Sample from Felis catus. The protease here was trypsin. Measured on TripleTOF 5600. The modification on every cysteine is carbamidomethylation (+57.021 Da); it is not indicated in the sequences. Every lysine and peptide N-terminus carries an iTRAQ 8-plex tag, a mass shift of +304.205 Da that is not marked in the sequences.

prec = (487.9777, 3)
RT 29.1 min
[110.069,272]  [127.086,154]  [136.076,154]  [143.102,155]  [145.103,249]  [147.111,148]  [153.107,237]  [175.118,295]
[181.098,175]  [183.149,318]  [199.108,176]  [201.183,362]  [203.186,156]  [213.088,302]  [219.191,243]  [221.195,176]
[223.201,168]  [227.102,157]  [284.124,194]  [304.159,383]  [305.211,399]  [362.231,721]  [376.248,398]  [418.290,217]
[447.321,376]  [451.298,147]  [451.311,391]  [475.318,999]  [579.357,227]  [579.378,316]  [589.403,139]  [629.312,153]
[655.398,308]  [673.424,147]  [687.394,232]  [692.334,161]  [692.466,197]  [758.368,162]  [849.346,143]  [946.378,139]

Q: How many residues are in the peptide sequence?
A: It contains 9 residues.

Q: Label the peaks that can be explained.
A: b2 475.318 | b1 362.231 | whole tag 305.211 | y1 451.311 | a2 447.321 | y3 579.378 | b4-H2O 655.398 | y4 692.466 | b4 673.424

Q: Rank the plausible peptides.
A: GLPTPLGAK
Certainty: 99%
Not ruled out: none found